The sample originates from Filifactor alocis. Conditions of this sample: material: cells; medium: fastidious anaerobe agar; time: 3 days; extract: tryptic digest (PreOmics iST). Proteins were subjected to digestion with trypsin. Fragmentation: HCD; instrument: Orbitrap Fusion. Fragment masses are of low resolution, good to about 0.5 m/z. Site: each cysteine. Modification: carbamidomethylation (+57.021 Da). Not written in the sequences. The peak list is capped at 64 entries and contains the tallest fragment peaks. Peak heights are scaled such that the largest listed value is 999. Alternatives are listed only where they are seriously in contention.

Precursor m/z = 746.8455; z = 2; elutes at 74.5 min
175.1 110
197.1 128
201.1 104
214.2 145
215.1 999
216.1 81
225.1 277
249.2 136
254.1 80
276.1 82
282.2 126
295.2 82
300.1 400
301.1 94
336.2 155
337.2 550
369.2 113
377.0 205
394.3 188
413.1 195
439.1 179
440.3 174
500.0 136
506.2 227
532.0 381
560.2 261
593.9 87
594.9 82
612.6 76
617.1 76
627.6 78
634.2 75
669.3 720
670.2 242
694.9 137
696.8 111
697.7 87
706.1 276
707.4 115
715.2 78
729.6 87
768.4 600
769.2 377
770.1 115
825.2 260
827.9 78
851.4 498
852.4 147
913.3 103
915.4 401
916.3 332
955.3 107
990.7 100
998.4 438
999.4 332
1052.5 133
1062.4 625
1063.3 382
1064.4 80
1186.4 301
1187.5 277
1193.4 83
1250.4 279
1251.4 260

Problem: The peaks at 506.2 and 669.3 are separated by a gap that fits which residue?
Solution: It works out to 163.1, which fits tyrosine (Y) (residue mass 163.1).

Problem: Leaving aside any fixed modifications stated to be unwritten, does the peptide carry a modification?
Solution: Yes, it carries oxidation on M6.

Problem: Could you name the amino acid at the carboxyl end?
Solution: R = arginine.

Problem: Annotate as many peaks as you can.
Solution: [(175.1, "y1"), (276.1, "y2"), (506.2, "y4"), (669.3, "y5"), (768.4, "y6"), (915.4, "y7"), (1062.4, "y8"), (532.0, "y8++"), (1193.4, "y9"), (1250.4, "y10"), (300.1, "b3"), (225.1, "b2-H2O"), (282.2, "b3-H2O"), (413.1, "b4-H2O"), (560.2, "b5-H2O"), (215.1, "a2"), (670.2, "y5 isotope"), (769.2, "y6 isotope"), (1063.3, "y8 isotope"), (1251.4, "y10 isotope")]

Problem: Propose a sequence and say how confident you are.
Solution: EIGMFM[+15.9949]VYETTR
How sure: 99%
Competing matches: none close

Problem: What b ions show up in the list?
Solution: b3.

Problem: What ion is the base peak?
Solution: m/z 215.1 corresponds to a2, i.e. the first 2 residues (EI), charge 1+, minus CO.

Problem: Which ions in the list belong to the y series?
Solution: y1, y2, y4, y5, y6, y7, y8, y9 and y10.